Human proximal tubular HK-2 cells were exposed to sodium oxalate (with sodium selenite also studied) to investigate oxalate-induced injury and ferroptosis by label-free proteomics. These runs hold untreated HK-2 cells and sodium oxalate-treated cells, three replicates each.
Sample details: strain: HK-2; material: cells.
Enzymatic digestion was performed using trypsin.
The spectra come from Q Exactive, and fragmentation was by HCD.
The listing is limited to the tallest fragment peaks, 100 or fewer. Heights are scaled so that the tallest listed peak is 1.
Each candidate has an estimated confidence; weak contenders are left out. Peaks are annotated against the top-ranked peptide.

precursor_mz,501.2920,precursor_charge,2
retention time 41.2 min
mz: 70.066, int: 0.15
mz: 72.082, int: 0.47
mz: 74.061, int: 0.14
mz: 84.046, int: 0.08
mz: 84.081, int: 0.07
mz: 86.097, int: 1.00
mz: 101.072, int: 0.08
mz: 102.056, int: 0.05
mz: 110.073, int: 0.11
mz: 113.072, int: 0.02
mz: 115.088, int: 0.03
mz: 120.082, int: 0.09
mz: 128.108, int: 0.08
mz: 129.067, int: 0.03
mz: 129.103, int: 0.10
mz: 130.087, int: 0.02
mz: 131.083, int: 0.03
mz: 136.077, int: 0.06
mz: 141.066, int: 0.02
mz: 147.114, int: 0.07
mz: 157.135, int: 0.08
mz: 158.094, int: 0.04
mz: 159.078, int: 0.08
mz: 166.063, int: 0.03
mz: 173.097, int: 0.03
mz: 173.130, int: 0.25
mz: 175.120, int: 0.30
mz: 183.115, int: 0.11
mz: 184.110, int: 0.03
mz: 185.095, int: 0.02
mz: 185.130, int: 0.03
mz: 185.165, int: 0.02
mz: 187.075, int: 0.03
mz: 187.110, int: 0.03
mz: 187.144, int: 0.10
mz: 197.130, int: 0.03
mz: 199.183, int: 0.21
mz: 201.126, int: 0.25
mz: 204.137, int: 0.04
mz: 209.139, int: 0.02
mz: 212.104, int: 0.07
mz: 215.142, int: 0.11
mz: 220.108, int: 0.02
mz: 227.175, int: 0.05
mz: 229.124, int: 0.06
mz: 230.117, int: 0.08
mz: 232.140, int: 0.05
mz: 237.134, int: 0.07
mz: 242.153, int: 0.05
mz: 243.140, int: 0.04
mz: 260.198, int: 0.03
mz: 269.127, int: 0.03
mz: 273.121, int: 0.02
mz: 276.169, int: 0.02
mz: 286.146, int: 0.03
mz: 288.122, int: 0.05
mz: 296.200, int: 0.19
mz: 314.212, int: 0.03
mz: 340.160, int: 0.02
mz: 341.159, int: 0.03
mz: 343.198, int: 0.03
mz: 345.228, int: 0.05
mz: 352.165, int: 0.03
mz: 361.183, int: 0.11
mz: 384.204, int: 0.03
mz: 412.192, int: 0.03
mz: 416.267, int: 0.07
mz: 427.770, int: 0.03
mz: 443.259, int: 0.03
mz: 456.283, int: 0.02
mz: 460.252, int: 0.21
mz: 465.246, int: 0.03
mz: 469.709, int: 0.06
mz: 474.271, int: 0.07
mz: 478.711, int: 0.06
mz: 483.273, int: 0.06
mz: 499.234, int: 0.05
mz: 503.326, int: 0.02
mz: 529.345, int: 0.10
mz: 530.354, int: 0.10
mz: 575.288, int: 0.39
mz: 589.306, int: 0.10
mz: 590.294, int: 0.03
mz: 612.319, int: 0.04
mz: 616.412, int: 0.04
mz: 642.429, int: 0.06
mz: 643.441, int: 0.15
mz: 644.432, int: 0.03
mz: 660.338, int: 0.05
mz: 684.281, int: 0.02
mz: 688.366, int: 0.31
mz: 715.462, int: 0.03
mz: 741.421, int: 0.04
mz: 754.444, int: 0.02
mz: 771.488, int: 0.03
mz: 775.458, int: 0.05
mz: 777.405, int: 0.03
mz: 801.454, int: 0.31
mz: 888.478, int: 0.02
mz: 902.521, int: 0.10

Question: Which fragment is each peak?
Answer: 175.120 = y1 +R, 232.140 = y2 +G, 361.183 = y3 +E, 474.271 = y4 +L, 688.366 = y6 +DV, 801.454 = y7 +L, 201.126 = b2 +TV, 314.212 = b3 +L, 158.094 = y1-NH3, 229.124 = y4-NH3^2, 183.115 = b2-H2O, 296.200 = b3-H2O, 74.061 = a1, 173.130 = a2, 159.078 = internal-EG-CO, 187.075 = internal-EG, 72.082 = immonium V, 84.046 = immonium E-H2O, 86.097 = immonium L/I, 102.056 = immonium E

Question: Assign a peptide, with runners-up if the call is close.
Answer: TVLDVLEGR
Match confidence: 0.98